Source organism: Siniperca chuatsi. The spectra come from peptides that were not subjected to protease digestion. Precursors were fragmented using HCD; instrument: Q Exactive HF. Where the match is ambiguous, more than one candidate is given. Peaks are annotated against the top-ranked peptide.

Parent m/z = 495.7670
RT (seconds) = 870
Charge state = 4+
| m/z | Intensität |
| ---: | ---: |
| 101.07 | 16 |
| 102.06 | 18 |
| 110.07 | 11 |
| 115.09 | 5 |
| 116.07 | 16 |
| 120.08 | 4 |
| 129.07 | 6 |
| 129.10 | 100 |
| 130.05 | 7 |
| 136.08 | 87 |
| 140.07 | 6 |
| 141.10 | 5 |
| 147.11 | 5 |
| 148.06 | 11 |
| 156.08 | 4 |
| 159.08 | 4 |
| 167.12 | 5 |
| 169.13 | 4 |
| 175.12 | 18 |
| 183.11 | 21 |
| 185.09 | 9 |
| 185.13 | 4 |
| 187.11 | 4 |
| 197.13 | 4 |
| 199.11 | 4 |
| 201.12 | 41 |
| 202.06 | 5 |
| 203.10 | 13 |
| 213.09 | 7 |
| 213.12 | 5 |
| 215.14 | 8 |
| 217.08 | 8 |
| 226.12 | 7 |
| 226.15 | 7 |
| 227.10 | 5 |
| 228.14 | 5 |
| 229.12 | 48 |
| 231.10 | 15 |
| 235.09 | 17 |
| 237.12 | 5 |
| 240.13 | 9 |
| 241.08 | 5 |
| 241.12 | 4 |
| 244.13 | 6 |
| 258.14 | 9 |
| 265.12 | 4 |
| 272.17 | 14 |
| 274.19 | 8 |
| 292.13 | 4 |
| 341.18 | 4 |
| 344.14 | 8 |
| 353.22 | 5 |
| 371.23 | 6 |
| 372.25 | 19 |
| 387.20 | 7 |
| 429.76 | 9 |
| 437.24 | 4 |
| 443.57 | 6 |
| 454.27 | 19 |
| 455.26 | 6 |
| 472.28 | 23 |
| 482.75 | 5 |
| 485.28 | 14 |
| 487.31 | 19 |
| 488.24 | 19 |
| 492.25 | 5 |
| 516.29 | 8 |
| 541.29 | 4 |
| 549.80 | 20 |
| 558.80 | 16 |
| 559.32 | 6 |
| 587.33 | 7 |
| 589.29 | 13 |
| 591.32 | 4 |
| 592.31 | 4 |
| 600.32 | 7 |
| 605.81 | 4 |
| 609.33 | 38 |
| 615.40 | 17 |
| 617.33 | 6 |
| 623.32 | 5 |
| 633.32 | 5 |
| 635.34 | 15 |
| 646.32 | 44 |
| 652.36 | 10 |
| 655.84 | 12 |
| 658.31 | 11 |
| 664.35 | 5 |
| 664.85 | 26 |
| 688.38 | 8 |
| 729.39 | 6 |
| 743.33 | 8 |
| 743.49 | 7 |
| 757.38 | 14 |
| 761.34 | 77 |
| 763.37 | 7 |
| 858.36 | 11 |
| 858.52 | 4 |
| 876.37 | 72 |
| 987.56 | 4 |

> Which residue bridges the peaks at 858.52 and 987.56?
Gap of 129.04 observed, consistent with residue mass 129.04 for glutamate (E).

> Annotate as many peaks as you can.
175.12 y(1) +R | 274.19 y(2) +V | 487.31 y(4) +NV | 615.40 y(5) +K | 743.49 y(6) +K | 372.25 y(6)++ | 858.52 y(7) +D | 429.76 y(7)++ | 987.56 y(8) +E | 558.80 y(9)++ +E | 609.33 y(10)++ +T | 258.14 b(2) +KE | 371.23 b(3) +L | 472.28 b(4) +T | 635.34 b(5) +Y | 485.28 y(8)-H2O++ | 549.80 y(9)-H2O++ | 600.32 y(10)-H2O++ | 664.35 y(11)-H2O++ | 664.85 y(11)-NH3++ | 240.13 b(2)-H2O | 241.12 b(2)-NH3 | 353.22 b(3)-H2O | 454.27 b(4)-H2O | 617.33 b(5)-H2O | 488.24 b(8)-H2O++ | 101.07 Imm-Q | 102.06 Imm-E | 136.08 Imm-Y

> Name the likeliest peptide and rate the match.
KELTYQTEEDKKNVVR
Probability correct: 99%

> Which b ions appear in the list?
b2, b3, b4 and b5.

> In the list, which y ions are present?
y1, y2, y4, y5, y6, y7, y8, y9 and y10.